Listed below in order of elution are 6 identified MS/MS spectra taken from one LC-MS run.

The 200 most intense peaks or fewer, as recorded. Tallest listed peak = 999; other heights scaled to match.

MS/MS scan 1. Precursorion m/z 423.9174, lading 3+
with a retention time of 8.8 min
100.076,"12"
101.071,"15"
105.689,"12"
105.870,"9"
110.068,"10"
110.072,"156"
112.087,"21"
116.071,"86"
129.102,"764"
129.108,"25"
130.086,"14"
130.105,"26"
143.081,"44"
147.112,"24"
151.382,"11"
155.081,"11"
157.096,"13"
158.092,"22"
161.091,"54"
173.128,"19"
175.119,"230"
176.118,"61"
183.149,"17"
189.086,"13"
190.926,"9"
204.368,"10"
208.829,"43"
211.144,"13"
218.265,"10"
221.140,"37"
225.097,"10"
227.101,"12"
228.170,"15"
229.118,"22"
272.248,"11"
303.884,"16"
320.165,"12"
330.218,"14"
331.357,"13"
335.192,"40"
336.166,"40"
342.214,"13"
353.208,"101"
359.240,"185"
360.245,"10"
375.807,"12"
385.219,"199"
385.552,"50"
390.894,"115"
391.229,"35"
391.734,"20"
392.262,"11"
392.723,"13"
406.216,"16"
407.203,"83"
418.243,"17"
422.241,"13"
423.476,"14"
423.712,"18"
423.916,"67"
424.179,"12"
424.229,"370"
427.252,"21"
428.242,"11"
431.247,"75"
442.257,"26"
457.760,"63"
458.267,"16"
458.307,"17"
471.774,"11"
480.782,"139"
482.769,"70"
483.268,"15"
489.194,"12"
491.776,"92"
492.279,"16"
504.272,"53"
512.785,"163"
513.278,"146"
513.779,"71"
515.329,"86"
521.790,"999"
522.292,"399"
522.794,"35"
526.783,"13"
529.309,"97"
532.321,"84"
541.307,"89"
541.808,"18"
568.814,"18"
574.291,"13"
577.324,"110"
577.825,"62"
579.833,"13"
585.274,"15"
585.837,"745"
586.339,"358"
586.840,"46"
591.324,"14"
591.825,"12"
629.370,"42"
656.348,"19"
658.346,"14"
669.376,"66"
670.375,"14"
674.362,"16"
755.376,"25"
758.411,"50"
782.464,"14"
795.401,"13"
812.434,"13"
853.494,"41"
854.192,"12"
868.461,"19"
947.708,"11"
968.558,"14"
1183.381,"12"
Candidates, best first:
  VKQRENGVALR: 99%
Intensity explained: 65%; Bond coverage: 10 of 10; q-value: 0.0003; Order not fixed by the main ion series: none
Matched peaks: 101.071 = immonium Q; 112.087 = immonium R-NH3; 129.102 = int GV-CO; 130.105 = int GV-CO isotope; 157.096 = int GV; 158.092 = y1-NH3; 175.119 = y1; 211.144 = b2-NH3; 228.170 = b2; 342.214 = y3-NH3; 359.240 = y3; 360.245 = y3 isotope; 390.894 = y10(3+); 391.229 = y10(3+) isotope; 418.243 = parent-NH3(3+); 423.916 = parent(3+); 457.760 = y8(2+); 458.307 = y4; 482.769 = b9-H2O(2+); 483.268 = b9-H2O(2+) isotope; 491.776 = b9(2+); 492.279 = b9(2+) isotope; 512.785 = y9-H2O(2+); 513.278 = y9-NH3(2+); 513.779 = y9-NH3(2+) isotope; 515.329 = y5; 521.790 = y9(2+); 522.292 = y9(2+) isotope; 522.794 = y9(2+) 2nd isotope; 577.324 = y10-NH3(2+); 577.825 = y10-NH3(2+) isotope; 585.837 = y10(2+); 586.339 = y10(2+) isotope; 586.840 = y10(2+) 2nd isotope; 629.370 = y6; 758.411 = y7; 795.401 = b7-NH3; 812.434 = b7

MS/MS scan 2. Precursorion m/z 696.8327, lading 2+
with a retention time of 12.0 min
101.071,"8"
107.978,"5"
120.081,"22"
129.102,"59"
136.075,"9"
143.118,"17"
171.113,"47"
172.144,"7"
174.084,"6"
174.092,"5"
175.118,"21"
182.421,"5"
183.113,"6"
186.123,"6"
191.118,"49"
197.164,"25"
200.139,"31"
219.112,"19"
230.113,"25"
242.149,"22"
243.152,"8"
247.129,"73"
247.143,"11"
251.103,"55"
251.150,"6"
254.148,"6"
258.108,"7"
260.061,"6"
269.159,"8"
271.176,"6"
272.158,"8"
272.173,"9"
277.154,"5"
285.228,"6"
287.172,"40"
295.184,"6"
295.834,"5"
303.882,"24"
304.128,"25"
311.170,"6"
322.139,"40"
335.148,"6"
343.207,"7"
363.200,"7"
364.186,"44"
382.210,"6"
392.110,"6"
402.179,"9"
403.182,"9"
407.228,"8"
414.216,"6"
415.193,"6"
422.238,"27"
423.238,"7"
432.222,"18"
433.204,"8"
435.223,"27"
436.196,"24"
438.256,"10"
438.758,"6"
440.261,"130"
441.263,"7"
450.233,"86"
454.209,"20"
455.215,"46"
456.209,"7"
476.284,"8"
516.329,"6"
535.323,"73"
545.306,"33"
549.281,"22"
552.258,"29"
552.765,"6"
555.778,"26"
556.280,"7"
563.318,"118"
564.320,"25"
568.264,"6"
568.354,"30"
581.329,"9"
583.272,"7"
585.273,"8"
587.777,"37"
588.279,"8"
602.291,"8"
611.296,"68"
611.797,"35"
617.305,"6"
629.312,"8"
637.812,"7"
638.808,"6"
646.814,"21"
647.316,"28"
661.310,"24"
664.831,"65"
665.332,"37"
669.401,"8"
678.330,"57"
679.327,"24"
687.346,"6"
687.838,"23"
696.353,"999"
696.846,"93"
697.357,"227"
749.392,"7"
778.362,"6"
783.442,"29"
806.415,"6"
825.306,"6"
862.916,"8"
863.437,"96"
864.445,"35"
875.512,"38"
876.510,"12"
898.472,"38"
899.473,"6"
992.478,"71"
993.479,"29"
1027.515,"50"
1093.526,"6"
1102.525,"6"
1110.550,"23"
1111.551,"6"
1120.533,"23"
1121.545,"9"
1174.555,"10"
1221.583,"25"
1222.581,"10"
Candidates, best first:
  AFM[+15.9949]EDNTKPAPR: 99%
Intensity explained: 17%; Bond coverage: 11 of 11; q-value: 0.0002; Order not fixed by the main ion series: none
Matched peaks: 120.081 = immonium F; 175.118 = y1; 191.118 = a2; 219.112 = b2; 272.173 = y2; 343.207 = y3; 392.110 = int M[+15.9949]ED; 440.261 = y4; 441.263 = y4 isotope; 555.778 = y10-CH4SO(2+); 556.280 = y10-CH4SO(2+) isotope; 568.354 = y5; 587.777 = y10(2+); 588.279 = y10(2+) isotope; 629.312 = y11-CH4SO(2+); 661.310 = y11(2+); 664.831 = parent-CH4SO(2+); 665.332 = parent-CH4SO(2+) isotope; 669.401 = y6; 783.442 = y7; 825.306 = b7; 898.472 = y8; 899.473 = y8 isotope; 1027.515 = y9; 1110.550 = y10-CH4SO; 1111.551 = y10-CH4SO isotope; 1174.555 = y10

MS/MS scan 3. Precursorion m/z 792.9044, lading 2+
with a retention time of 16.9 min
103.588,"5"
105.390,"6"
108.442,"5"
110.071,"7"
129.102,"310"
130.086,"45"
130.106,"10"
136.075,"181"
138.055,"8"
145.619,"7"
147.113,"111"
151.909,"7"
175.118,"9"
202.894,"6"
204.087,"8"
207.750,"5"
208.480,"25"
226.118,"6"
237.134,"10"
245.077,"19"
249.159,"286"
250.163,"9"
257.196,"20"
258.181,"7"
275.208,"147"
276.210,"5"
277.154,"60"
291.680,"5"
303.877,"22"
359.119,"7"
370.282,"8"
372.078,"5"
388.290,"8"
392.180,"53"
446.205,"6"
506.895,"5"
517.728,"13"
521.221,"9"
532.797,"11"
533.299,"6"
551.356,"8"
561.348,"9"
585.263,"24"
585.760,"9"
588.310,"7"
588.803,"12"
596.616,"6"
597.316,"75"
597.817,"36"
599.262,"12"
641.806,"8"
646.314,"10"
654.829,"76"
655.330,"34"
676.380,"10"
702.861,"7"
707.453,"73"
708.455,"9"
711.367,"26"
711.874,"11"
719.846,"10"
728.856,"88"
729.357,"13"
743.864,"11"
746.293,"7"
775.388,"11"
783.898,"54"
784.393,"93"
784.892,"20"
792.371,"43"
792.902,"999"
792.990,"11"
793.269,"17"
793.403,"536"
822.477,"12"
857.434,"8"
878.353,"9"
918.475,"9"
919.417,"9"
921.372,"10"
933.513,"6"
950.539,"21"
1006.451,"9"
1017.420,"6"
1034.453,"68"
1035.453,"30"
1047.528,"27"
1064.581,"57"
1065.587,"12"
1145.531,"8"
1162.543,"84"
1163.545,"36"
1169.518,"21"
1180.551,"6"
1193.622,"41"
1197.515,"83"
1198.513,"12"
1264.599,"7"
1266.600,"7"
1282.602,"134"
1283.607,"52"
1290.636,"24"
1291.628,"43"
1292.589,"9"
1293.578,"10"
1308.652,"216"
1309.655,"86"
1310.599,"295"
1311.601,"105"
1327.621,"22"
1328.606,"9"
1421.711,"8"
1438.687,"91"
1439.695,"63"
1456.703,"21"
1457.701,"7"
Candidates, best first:
  YIDENQDRYIKK: 99%
Intensity explained: 88%; Bond coverage: 11 of 11; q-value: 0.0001; Order not fixed by the main ion series: none
Matched peaks: 129.102 = y1-H2O; 130.086 = y1-NH3; 130.106 = y1-H2O isotope; 136.075 = immonium Y; 147.113 = y1; 245.077 = int DE; 249.159 = a2; 250.163 = a2 isotope; 257.196 = y2-H2O; 258.181 = y2-NH3; 275.208 = y2; 276.210 = y2 isotope; 277.154 = b2; 359.119 = int DEN; 370.282 = y3-H2O; 388.290 = y3; 392.180 = b3; 517.728 = b8(2+); 521.221 = b4; 532.797 = y8(2+); 533.299 = y8(2+) isotope; 551.356 = y4; 561.348 = int RYIK; 588.310 = y9-H2O(2+); 588.803 = y9-NH3(2+); 597.316 = y9(2+); 597.817 = y9(2+) isotope; 599.262 = b9(2+); 646.314 = y10-NH3(2+); 654.829 = y10(2+); 655.330 = y10(2+) isotope; 702.861 = y11-NH3(2+); 707.453 = y5; 708.455 = y5 isotope; 711.367 = y11(2+); 711.874 = y11(2+) isotope; 719.846 = b11(2+); 746.293 = b6-NH3; 783.898 = parent-H2O(2+); 784.393 = parent-NH3(2+); 784.892 = parent-NH3(2+) isotope; 792.902 = parent(2+); 793.403 = parent(2+) isotope; 822.477 = y6; 878.353 = b7; 933.513 = y7-NH3; 950.539 = y7; 1006.451 = a8; 1017.420 = b8-NH3; 1034.453 = b8; 1035.453 = b8 isotope; 1064.581 = y8; 1065.587 = y8 isotope; 1169.518 = a9; 1193.622 = y9; 1197.515 = b9; 1198.513 = b9 isotope; 1282.602 = a10; 1283.607 = a10 isotope; 1290.636 = y10-H2O; 1291.628 = y10-NH3; 1292.589 = b10-H2O; 1293.578 = b10-NH3; 1308.652 = y10; 1309.655 = y10 isotope; 1310.599 = b10; 1311.601 = b10 isotope; 1438.687 = b11; 1439.695 = b11 isotope

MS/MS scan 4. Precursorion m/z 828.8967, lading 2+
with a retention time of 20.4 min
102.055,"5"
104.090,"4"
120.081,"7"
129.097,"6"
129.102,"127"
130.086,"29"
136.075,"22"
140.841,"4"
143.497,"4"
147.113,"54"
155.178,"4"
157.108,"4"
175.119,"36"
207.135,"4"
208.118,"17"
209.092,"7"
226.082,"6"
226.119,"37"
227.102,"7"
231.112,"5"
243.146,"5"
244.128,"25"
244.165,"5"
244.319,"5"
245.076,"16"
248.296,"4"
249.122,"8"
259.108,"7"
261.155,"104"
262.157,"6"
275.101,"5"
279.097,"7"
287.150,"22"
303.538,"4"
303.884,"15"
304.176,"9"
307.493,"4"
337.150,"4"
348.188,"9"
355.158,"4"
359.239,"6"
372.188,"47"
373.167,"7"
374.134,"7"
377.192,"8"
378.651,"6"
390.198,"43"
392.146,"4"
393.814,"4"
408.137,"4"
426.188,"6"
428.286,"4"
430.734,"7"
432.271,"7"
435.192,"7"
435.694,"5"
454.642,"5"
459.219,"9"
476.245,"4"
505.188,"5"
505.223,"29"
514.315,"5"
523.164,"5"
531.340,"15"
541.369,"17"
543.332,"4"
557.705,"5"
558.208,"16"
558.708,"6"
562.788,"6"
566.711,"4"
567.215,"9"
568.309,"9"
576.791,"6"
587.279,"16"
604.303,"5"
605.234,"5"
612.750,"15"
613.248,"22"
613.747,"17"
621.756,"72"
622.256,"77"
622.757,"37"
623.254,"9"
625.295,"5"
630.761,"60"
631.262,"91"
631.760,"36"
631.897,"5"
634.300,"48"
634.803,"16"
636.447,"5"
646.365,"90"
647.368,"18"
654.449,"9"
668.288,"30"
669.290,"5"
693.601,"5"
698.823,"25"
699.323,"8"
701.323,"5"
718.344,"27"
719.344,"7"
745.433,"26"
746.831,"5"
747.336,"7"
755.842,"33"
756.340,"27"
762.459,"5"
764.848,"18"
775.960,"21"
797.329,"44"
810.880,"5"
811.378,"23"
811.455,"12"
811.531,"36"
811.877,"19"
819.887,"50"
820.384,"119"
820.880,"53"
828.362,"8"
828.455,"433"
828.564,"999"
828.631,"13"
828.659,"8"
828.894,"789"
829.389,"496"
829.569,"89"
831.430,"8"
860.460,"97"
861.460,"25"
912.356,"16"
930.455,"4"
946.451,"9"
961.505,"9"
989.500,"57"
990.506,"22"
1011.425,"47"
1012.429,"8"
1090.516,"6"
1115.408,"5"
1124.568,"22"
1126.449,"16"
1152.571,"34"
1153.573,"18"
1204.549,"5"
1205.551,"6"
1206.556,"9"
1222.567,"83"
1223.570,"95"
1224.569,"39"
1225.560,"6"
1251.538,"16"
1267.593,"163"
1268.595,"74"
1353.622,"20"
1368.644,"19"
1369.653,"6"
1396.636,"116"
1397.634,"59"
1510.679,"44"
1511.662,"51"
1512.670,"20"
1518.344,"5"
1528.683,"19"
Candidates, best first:
  FRKVDVDEYDENK: 99%
Intensity explained: 53%; Bond coverage: 11 of 12; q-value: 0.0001; Order not fixed by the main ion series: F1-R2
Matched peaks: 102.055 = immonium E; 120.081 = immonium F; 129.102 = y1-H2O; 130.086 = y1-NH3; 136.075 = immonium Y; 147.113 = y1; 243.146 = y2-H2O; 244.128 = y2-NH3; 245.076 = int DE; 261.155 = y2; 262.157 = y2 isotope; 279.097 = int YD; 287.150 = b2-NH3; 304.176 = b2; 372.188 = y3-H2O; 373.167 = y3-NH3; 390.198 = y3; 408.137 = int DEY; 430.734 = b7(2+); 432.271 = b3; 505.223 = y4; 514.315 = b4-NH3; 523.164 = int DEYD; 531.340 = b4; 576.791 = b9(2+); 625.295 = b10-H2O(2+); 634.300 = b10(2+); 634.803 = b10(2+) isotope; 646.365 = b5; 647.368 = b5 isotope; 668.288 = y5; 669.290 = y5 isotope; 698.823 = b11(2+); 699.323 = b11(2+) isotope; 745.433 = b6; 746.831 = b12-H2O(2+); 747.336 = b12-NH3(2+); 755.842 = b12(2+); 756.340 = b12(2+) isotope; 797.329 = y6; 819.887 = parent-H2O(2+); 820.384 = parent-NH3(2+); 820.880 = parent-NH3(2+) isotope; 828.894 = parent(2+); 829.389 = parent(2+) isotope; 860.460 = b7; 861.460 = b7 isotope; 912.356 = y7; 961.505 = a8; 989.500 = b8; 990.506 = b8 isotope; 1011.425 = y8; 1012.429 = y8 isotope; 1124.568 = a9; 1126.449 = y9; 1152.571 = b9; 1153.573 = b9 isotope; 1267.593 = b10; 1268.595 = b10 isotope; 1353.622 = y11; 1368.644 = a11; 1369.653 = a11 isotope; 1396.636 = b11; 1397.634 = b11 isotope; 1510.679 = b12

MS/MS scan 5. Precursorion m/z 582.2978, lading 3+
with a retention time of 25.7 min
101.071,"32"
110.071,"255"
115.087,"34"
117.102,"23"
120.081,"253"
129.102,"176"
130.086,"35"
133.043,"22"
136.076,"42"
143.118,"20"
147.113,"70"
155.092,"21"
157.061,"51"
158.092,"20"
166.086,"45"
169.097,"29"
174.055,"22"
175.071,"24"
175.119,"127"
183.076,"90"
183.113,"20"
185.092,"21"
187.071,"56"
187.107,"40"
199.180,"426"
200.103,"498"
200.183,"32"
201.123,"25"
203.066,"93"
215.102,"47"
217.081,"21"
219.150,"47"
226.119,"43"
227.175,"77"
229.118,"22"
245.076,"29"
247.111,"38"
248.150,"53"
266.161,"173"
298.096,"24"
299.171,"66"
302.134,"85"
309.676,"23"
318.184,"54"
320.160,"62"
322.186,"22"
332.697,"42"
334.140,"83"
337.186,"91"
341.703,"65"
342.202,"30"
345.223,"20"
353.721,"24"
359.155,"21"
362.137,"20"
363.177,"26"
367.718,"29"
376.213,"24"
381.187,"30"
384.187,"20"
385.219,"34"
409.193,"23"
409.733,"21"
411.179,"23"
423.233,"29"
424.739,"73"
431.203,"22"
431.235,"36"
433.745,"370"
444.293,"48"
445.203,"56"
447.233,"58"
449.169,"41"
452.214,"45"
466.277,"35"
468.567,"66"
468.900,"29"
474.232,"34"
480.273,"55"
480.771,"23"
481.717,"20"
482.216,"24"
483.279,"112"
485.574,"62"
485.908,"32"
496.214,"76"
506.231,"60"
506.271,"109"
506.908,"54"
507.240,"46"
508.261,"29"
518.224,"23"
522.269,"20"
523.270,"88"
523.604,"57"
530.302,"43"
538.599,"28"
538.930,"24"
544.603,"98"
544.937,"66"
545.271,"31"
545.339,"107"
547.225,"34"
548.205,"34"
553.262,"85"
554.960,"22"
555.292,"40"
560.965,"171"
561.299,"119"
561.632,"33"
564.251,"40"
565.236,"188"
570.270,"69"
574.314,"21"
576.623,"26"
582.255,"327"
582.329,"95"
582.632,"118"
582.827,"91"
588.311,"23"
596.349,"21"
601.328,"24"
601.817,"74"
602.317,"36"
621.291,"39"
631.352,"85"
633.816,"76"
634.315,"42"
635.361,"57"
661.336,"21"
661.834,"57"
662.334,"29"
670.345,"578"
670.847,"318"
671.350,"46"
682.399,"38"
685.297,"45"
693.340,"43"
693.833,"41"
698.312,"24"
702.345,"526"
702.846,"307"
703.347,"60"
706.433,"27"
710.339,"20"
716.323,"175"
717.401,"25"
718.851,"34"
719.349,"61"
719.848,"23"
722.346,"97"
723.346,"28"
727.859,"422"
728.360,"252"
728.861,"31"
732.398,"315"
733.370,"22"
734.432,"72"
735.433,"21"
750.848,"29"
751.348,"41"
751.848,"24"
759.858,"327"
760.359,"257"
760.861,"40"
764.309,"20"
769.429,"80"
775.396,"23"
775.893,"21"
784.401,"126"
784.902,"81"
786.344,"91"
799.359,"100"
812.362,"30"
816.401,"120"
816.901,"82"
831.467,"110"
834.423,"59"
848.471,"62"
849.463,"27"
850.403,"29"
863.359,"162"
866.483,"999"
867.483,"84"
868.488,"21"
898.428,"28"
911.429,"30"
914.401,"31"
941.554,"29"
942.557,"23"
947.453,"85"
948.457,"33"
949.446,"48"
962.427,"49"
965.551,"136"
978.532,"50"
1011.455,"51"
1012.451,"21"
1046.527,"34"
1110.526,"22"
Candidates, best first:
  LLDHRVPQTDM[+15.9949]TFR: 99%
Intensity explained: 47%; Bond coverage: 13 of 13; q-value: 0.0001; Order not fixed by the main ion series: none
Matched peaks: 101.071 = immonium Q; 110.071 = immonium H; 120.081 = immonium F; 158.092 = y1-NH3; 175.119 = y1; 199.180 = a2; 200.183 = a2 isotope; 227.175 = b2; 318.184 = b5(2+); 322.186 = y2; 367.718 = b6(2+); 409.193 = int DHR; 423.233 = y3; 468.567 = y11(3+); 468.900 = y11(3+) isotope; 474.232 = y8-CH4SO(2+); 480.273 = b8(2+); 480.771 = b8(2+) isotope; 506.231 = y8(2+); 506.271 = y4-CH4SO; 506.908 = y12(3+); 507.240 = y12(3+) isotope; 508.261 = int DHRV; 544.603 = y13(3+); 544.937 = y13(3+) isotope; 545.271 = y13(3+) 2nd isotope; 560.965 = parent-CH4SO(3+); 561.299 = parent-CH4SO(3+) isotope; 561.632 = parent-CH4SO(3+) 2nd isotope; 570.270 = y4; 576.623 = parent-NH3(3+); 588.311 = b10(2+); 601.817 = y10-CH4SO(2+); 602.317 = y10-CH4SO(2+) isotope; 633.816 = y10(2+); 634.315 = y10(2+) isotope; 635.361 = b5; 661.834 = b11(2+); 662.334 = b11(2+) isotope; 670.345 = y11-CH4SO(2+); 670.847 = y11-CH4SO(2+) isotope; 671.350 = y11-CH4SO(2+) 2nd isotope; 685.297 = y5; 693.340 = y11-H2O(2+); 693.833 = y11-NH3(2+); 702.345 = y11(2+); 702.846 = y11(2+) isotope; 703.347 = y11(2+) 2nd isotope; 706.433 = a6; 717.401 = b6-NH3; 722.346 = y6-CH4SO; 723.346 = y6-CH4SO isotope; 727.859 = y12-CH4SO(2+); 728.360 = y12-CH4SO(2+) isotope; 728.861 = y12-CH4SO(2+) 2nd isotope; 734.432 = b6; 735.433 = b6 isotope; 750.848 = y12-H2O(2+); 751.348 = y12-NH3(2+); 751.848 = y12-NH3(2+) isotope; 759.858 = y12(2+); 760.359 = y12(2+) isotope; 760.861 = y12(2+) 2nd isotope; 784.401 = y13-CH4SO(2+); 784.902 = y13-CH4SO(2+) isotope; 786.344 = y6; 816.401 = y13(2+); 816.901 = y13(2+) isotope; 850.403 = y7-CH4SO; 914.401 = y7; 947.453 = y8-CH4SO; 948.457 = y8-CH4SO isotope; 1011.455 = y8; 1012.451 = y8 isotope; 1046.527 = y9-CH4SO; 1110.526 = y9

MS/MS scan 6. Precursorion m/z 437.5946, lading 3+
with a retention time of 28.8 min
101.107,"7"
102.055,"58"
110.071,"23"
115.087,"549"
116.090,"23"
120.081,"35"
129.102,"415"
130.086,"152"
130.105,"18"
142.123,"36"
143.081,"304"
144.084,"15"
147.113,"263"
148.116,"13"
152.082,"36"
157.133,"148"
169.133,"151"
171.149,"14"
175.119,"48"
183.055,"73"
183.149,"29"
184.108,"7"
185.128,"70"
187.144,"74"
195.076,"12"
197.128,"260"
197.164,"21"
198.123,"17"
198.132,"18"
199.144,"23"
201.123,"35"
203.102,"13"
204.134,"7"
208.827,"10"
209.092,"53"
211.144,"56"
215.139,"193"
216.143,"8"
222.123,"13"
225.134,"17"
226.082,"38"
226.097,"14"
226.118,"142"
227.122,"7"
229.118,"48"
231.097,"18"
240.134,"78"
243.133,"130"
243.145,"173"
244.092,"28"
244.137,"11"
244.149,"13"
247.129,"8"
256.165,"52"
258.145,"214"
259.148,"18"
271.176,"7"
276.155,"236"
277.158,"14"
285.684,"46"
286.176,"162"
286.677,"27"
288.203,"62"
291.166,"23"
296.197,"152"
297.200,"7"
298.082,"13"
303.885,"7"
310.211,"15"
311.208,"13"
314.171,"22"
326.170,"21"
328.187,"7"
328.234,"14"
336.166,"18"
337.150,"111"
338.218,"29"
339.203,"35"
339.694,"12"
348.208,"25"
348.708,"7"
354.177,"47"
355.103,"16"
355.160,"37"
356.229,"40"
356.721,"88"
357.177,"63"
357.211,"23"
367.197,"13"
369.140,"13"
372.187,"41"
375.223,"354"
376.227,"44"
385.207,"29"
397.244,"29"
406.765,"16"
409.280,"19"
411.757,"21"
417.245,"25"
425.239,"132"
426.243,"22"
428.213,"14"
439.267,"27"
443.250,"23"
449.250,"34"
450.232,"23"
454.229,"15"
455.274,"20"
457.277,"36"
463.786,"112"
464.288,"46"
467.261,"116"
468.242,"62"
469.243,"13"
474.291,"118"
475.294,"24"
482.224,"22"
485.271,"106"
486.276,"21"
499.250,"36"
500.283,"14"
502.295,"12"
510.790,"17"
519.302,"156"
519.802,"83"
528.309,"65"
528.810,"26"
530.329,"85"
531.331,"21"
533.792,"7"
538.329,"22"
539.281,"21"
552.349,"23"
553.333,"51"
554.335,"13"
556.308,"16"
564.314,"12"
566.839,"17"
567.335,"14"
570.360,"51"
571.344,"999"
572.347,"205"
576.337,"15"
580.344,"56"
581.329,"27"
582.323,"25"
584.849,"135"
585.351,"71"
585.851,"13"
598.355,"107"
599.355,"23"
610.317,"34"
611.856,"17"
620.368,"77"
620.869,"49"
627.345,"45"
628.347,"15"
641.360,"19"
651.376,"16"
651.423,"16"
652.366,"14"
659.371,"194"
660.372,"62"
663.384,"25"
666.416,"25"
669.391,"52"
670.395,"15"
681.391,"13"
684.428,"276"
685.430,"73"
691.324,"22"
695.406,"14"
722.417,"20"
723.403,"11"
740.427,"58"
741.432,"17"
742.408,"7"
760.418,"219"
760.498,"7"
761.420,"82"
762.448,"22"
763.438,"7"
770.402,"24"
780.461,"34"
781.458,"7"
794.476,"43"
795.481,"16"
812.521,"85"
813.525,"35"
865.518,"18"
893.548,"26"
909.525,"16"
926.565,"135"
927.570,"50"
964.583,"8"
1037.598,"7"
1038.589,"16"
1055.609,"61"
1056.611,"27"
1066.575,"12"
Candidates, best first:
  AALENKLPVVEK: 99%
Intensity explained: 72%; Bond coverage: 11 of 11; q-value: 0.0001; Order not fixed by the main ion series: none
Matched peaks: 101.107 = immonium K; 102.055 = immonium E; 115.087 = a2; 116.090 = a2 isotope; 129.102 = y1-H2O; 130.086 = y1-NH3; 130.105 = y1-H2O isotope; 143.081 = b2; 144.084 = b2 isotope; 147.113 = y1; 148.116 = y1 isotope; 157.133 = int AL-CO; 169.133 = int PV-CO; 171.149 = int VV-CO; 183.149 = int LP-CO; 185.128 = int AL; 197.128 = int PV; 198.132 = int PV isotope; 199.144 = int VV; 201.123 = int VE-CO; 211.144 = int LP; 215.139 = int LE-CO; 216.143 = int LE-CO isotope; 226.082 = int EN-H2O; 229.118 = int VE; 243.133 = int LE; 243.145 = int NK; 244.092 = int EN; 244.137 = int LE isotope; 244.149 = int NK isotope; 256.165 = b3; 258.145 = y2-H2O; 259.148 = y2-H2O isotope; 276.155 = y2; 277.158 = y2 isotope; 286.176 = y5(2+); 286.677 = y5(2+) isotope; 296.197 = int PVV; 297.200 = int PVV isotope; 310.211 = int LPV; 314.171 = int ALE; 328.187 = int VVE; 354.177 = int ENK-H2O; 356.229 = int NKL; 357.177 = int LEN; 357.211 = y3-H2O; 367.197 = b4-H2O; 372.187 = int ENK; 375.223 = y3; 376.227 = y3 isotope; 385.207 = b4; 406.765 = y7(2+); 409.280 = int LPVV; 425.239 = int PVVE; 426.243 = int PVVE isotope; 428.213 = int ALEN; 455.274 = y8-NH3(2+); 463.786 = y8(2+); 464.288 = y8(2+) isotope; 474.291 = y4; 475.294 = y4 isotope; 482.224 = b5-NH3; 485.271 = int LENK; 486.276 = int LENK isotope; 499.250 = b5; 519.302 = y9-H2O(2+); 519.802 = y9-H2O(2+) isotope; 528.309 = y9(2+); 528.810 = y9(2+) isotope; 553.333 = y5-H2O; 554.335 = y5-H2O isotope; 571.344 = y5; 572.347 = y5 isotope; 576.337 = y10-NH3(2+); 584.849 = y10(2+); 585.351 = y10(2+) isotope; 585.851 = y10(2+) 2nd isotope; 610.317 = b6-NH3; 611.856 = y11-NH3(2+); 620.368 = y11(2+); 620.869 = y11(2+) isotope; 627.345 = b6; 628.347 = b6 isotope; 666.416 = y6-H2O; 684.428 = y6; 685.430 = y6 isotope; 722.417 = b7-H2O; 723.403 = b7-NH3; 740.427 = b7; 741.432 = b7 isotope; 812.521 = y7; 813.525 = y7 isotope; 926.565 = y8; 927.570 = y8 isotope; 1037.598 = y9-H2O; 1038.589 = y9-NH3; 1055.609 = y9; 1056.611 = y9 isotope

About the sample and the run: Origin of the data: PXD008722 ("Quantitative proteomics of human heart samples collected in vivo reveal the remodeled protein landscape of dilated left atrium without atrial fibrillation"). Source organism: Homo sapiens. The peptides result from digestion with trypsin. Note that the data were acquired on Q Exactive with HCD fragmentation.